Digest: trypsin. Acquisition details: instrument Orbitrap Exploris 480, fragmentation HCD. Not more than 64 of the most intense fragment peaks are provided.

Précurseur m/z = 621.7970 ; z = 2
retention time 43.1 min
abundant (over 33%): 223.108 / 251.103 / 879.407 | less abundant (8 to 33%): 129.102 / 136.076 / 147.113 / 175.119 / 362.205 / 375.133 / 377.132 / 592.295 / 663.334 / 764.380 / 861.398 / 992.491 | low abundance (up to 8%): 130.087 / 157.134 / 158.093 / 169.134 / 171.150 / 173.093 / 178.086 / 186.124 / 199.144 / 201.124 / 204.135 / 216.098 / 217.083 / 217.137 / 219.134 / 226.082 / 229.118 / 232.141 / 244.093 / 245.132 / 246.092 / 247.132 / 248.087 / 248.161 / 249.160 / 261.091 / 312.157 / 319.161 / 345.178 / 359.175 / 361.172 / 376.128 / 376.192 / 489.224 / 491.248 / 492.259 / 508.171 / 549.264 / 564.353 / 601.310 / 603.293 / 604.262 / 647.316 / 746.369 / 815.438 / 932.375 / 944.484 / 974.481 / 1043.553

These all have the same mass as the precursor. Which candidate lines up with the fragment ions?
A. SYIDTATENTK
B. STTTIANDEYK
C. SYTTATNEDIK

Answer: A, SYIDTATENTK. A count of matched b and y ions gives 10 for A, 1 for B and 3 for C.

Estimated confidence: very high, 99%
Fragment ions:
* 129.102 = y1-H2O
* 130.087 = y1-NH3
* 136.076 = Y immonium
* 147.113 = y1
* 173.093 = int(TA)
* 201.124 = int(ID-CO)
* 216.098 = int(NT)
* 217.083 = int(DT)
* 223.108 = a2
* 226.082 = int(EN-H2O)
* 229.118 = int(ID)
* 244.093 = int(EN)
* 248.161 = y2
* 251.103 = b2
* 345.178 = y3-NH3
* 362.205 = y3
* 491.248 = y4
* 592.295 = y5
* 663.334 = y6
* 746.369 = y7-H2O
* 764.380 = y7
* 861.398 = y8-H2O
* 879.407 = y8
* 974.481 = y9-H2O
* 992.491 = y9